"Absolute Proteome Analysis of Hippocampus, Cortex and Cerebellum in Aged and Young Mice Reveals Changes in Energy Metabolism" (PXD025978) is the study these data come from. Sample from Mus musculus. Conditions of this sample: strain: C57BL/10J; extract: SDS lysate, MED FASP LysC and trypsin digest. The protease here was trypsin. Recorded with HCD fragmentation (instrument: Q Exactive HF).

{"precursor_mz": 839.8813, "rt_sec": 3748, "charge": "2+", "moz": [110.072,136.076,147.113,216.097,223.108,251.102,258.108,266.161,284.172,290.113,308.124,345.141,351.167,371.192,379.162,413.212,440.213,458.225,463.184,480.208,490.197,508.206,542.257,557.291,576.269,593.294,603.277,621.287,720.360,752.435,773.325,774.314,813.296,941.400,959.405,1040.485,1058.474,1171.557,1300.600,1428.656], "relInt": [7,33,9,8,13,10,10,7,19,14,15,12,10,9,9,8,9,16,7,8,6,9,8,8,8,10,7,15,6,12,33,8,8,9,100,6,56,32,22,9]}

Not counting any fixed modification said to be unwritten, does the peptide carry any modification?
No, there is none to report.

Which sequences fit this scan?
  YSGAELVWCQEEHK, probability 99%

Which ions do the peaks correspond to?
- immonium H, 110.072
- immonium Y, 136.076
- y1, 147.113
- SGA internal, 216.097
- a2, 223.108
- b2, 251.102
- QE internal, 258.108
- y2-H2O, 266.161
- y2, 284.172
- b3-H2O, 290.113
- b3, 308.124
- SGAE internal, 345.141
- a4, 351.167
- GAEL internal, 371.192
- b4, 379.162
- y3, 413.212
- y7(2+), 480.208
- b5-H2O, 490.197
- b5, 508.206
- y4, 542.257
- a6, 593.294
- b6-H2O, 603.277
- b6, 621.287
- b7, 720.360
- y6, 773.325
- y7-H2O, 941.400
- y7, 959.405
- y8, 1058.474
- y9, 1171.557
- y10, 1300.600
- y12, 1428.656

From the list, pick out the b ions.
b2, b3, b4, b5, b6 and b7.

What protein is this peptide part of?
2-oxoglutarate dehydrogenase-like, mitochondrial (Ogdhl, E9Q7L0), residues 953 to 966.

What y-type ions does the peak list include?
y1, y2, y3, y4, y6, y7, y8, y9, y10 and y12.

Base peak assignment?
At m/z 959.405 the ion is y7, which denotes the last 7 residues (WCQEEHK), charge 1+.